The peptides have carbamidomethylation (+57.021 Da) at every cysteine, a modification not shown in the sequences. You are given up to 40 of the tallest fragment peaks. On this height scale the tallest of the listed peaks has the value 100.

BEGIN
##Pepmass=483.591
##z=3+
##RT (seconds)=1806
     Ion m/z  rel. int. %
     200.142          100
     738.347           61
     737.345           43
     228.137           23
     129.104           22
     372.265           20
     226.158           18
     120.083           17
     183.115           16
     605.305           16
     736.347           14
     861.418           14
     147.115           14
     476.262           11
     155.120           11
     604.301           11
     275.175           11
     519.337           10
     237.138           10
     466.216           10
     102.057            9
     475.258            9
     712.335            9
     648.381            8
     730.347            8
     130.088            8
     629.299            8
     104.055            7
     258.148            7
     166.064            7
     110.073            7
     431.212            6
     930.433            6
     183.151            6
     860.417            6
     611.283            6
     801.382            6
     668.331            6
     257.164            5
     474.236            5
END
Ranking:
#1 ELRDDTAEFPKK | secure, 99%
Modifications: none | Formula: C63H101N17O22 | Calculated monoisotopic mass: 1447.7307 Da | Explained intensity: 26% | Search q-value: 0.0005 | Source protein: Glycosyltransferase family 2 protein (CKN69_00245, A0A2R7ZXP6) | Order taken from the database: E1-D5, P10-K11
Ions assigned: 102.057 (a1), 120.083 (F immonium), 129.104 (y1-H2O), 130.088 (y1-NH3), 147.115 (y1), 372.265 (y3), 519.337 (y4), 611.283 (b5-H2O), 629.299 (b5), 648.381 (y5), 712.335 (b6-H2O), 730.347 (b6), 801.382 (b7), 930.433 (b8)

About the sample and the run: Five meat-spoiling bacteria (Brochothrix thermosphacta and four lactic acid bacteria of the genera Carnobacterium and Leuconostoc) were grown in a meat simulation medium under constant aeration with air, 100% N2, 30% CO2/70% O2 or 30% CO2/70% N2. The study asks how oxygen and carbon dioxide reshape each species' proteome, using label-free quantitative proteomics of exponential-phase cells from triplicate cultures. Recorded for this sample: material: bacterial cells; medium: meat simulation medium; time: exponential growth phase. Digestion was done with trypsin. The peptide ions were fragmented by HCD; the mass spectrometer was Q Exactive HF-X.